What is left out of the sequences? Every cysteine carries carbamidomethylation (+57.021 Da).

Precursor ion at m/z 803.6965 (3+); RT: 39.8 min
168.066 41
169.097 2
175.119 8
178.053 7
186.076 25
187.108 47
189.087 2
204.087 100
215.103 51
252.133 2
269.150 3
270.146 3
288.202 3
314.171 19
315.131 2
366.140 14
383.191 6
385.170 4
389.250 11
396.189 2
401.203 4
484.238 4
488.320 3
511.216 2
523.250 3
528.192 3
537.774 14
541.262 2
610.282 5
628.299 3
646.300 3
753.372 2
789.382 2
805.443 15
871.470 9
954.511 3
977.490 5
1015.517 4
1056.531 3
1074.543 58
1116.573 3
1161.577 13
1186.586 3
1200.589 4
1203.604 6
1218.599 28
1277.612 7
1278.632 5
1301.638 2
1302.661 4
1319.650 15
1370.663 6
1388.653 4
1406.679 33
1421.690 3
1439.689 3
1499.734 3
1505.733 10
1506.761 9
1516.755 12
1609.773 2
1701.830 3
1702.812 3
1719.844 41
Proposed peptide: DVVSTGSPGDN(+892.32)VTIR
Conf.: fairly high
Mods: an N-glycan of composition HexNAc2Hex3 on N11
Chemical formula: C96H161N21O50
Calculated monoisotopic mass: 2408.0701 Da
Error: -1.0 ppm
Bond coverage: 9 of 14
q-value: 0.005
Order not shown by the fragments: D1-V2, G6-S7, P8-N11
Fragment ions: HexNAc-2H2O at 168.066, y1 at 175.119, HexNAc-H2O at 186.076, a2 at 187.108, internal ST at 189.087, HexNAc at 204.087, b2 at 215.103, y2 at 288.202, b3 at 314.171, HexHexNAc at 366.140, b4-H2O at 383.191, y3 at 389.250, b4 at 401.203, b5-H2O at 484.238, y4 at 488.320, Hex2HexNAc at 528.192, b6-H2O at 541.262, b7-H2O at 628.299, b7 at 646.300, y8 at 871.470, y10 at 1015.517, y11 at 1116.573, y12-NH3 at 1186.586, y12 at 1203.604, y13 at 1302.661, Y0 at 1516.755, Y1 at 1719.844

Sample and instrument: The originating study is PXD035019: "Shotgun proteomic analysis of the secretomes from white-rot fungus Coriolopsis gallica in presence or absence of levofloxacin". In terms of species, the sample is from Coriolopsis gallica. Sample details: strain: CLBE55 (BRFM 3473); material: culture supernatant (secretome); medium: M7 medium with 300 µM CuSO4. Digestion enzyme: trypsin. The instrument in this experiment was Q Exactive HF.